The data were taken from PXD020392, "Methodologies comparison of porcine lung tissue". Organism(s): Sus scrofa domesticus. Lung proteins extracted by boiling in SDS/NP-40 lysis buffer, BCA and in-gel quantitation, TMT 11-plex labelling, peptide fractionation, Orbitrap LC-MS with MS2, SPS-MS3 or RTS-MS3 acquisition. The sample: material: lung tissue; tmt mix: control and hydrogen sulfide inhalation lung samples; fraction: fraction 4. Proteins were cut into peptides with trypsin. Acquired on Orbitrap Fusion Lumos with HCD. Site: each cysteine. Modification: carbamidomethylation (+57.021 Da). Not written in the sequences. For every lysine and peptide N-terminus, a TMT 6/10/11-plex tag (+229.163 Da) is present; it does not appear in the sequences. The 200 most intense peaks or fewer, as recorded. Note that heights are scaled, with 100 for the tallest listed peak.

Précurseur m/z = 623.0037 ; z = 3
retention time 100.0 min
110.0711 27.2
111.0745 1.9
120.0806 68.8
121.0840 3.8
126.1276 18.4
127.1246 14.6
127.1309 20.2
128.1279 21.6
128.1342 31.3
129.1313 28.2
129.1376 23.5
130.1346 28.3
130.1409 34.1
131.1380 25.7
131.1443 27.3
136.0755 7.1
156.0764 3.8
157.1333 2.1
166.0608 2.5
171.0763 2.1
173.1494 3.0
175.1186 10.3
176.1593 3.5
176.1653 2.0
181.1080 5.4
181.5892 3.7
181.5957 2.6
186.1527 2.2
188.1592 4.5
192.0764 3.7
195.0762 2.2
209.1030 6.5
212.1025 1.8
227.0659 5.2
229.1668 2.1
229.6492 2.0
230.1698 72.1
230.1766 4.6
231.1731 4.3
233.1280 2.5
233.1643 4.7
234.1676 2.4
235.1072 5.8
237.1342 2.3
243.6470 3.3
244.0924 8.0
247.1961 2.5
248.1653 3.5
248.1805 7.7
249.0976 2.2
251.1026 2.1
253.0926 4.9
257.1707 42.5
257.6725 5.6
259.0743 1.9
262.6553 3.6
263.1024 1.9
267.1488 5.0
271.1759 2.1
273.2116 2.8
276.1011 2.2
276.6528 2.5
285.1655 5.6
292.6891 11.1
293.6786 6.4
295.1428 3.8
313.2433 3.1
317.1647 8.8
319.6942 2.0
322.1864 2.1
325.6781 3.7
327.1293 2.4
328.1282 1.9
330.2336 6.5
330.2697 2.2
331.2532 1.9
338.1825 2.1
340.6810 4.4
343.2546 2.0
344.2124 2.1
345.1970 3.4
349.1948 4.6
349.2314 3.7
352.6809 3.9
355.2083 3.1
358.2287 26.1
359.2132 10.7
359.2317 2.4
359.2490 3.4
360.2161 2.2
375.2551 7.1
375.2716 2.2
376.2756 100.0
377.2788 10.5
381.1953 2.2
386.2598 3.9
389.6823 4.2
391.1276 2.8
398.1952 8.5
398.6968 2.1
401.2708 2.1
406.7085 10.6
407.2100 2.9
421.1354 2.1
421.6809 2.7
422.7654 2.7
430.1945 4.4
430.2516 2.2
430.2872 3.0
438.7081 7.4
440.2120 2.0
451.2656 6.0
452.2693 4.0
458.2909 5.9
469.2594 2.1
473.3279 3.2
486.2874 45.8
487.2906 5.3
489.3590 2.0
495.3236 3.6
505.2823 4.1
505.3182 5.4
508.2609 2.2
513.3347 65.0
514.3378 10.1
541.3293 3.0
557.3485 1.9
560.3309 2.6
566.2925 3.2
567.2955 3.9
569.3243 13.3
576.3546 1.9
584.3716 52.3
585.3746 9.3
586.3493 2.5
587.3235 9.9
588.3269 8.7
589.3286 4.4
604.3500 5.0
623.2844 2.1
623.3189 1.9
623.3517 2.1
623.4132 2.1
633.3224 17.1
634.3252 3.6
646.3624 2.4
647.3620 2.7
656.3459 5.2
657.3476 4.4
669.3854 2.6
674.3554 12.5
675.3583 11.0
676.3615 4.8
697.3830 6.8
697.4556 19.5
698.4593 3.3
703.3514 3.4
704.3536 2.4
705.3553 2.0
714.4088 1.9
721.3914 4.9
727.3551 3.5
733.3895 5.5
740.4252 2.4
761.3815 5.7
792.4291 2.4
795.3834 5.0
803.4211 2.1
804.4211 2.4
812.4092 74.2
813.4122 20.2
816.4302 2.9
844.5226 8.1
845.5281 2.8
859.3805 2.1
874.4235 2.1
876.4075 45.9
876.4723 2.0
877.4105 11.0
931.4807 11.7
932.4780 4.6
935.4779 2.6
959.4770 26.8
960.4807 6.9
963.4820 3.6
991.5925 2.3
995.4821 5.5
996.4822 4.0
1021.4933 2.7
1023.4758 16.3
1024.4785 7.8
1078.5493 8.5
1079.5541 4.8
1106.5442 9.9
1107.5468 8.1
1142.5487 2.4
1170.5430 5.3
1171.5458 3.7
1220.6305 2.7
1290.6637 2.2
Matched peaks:
376.2756 → y1+
513.3347 → y2+
257.1707 → y2++
584.3716 → y3+
292.6891 → y3++
697.4556 → y4+
349.2314 → y4++
844.5226 → y5+
422.7654 → y5++
991.5925 → y6+
358.2287 → b1+
486.2874 → b2+
633.3224 → b3+
761.3815 → b4+
876.4075 → b5+
1023.4758 → b6+
1170.5430 → b7+
359.2490 → y1-NH3+
495.3236 → y2-H2O+
469.2594 → b2-NH3+
569.3243 → b3-CH4SO+
697.3830 → b4-CH4SO+
812.4092 → b5-CH4SO+
859.3805 → b5-NH3+
959.4770 → b6-CH4SO+
1106.5442 → b7-CH4SO+
1290.6637 → b9-CH4SO+
330.2336 → a1+
458.2909 → a2+
733.3895 → a4+
995.4821 → a6+
1142.5487 → a7+
181.1080 → int(AH-CO)
209.1030 → int(AH)
235.1072 → int(DF-CO)
244.0924 → int(QD)
263.1024 → int(DF)
267.1488 → int(FF-CO)
276.1011 → int(QM(+15.99))
295.1428 → int(FF)
322.1864 → int(LAH)
391.1276 → int(M(+15.99)QD)
110.0711 → Imm-H
120.0806 → Imm-F
230.1698 → cleaved tag
126.1276 → reporter
127.1246 → reporter
127.1309 → reporter
128.1279 → reporter
128.1342 → reporter
129.1313 → reporter
129.1376 → reporter
130.1346 → reporter
130.1409 → reporter
131.1380 → reporter
131.1443 → reporter
111.0745 → Imm-H isotope
121.0840 → Imm-F isotope
231.1731 → cleaved tag isotope
257.6725 → y2++ isotope
359.2317 → b1+ isotope
377.2788 → y1+ isotope
487.2906 → b2+ isotope
514.3378 → y2+ isotope
585.3746 → y3+ isotope
634.3252 → b3+ isotope
698.4593 → y4+ isotope
813.4122 → b5-CH4SO+ isotope
845.5281 → y5+ isotope
877.4105 → b5+ isotope
960.4807 → b6-CH4SO+ isotope
996.4822 → a6+ isotope
1024.4785 → b6+ isotope
1107.5468 → b7-CH4SO+ isotope
1171.5458 → b7+ isotope
Likeliest peptide: QQM(+15.99)QDFFLAHK
Confidence in the match: 0.99
Mods: oxidation on M3
Theoretical neutral mass: 1865.9864 Da
Backbone bonds with an ion: 10 of 10
From protein: Serrate RNA effector molecule homolog (SRRT, A0A0B8S002)
Organism: Sus scrofa
Order not fixed by the main ion series: none
Likely also present: EVESPYEVHDYIR, 3+, precursor 622.31. Ions: y1+ 175.1186, y3+ 451.2656, y4+ 566.2925, b3+ 587.3235, b4+ 674.3554, y5+ 703.3514